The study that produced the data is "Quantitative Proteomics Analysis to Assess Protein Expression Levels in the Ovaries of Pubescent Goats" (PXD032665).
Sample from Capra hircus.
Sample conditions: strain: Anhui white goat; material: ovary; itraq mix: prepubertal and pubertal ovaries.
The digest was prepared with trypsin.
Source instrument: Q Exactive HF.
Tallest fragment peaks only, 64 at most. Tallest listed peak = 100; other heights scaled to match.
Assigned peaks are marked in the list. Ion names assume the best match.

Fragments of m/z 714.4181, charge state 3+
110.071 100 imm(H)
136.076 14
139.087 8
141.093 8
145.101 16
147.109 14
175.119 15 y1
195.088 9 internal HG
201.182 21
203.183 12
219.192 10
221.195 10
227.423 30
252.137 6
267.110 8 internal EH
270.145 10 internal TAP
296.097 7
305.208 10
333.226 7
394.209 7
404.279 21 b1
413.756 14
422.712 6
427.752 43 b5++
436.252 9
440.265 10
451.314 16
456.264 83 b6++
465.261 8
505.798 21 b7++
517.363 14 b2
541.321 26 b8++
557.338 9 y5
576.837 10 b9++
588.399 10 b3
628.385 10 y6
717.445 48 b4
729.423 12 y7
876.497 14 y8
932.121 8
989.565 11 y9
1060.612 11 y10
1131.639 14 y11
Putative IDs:
1) (itraq8)-VLAEHGVAALFTAPTAIR [99%]
Formula: C91[13C]7H161N26[15N]O26
Precursor error: +0.6 ppm
Explained intensity: 67%
Cleavages seen: 14 of 17
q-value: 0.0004
Stretches of unproven order: P14-I17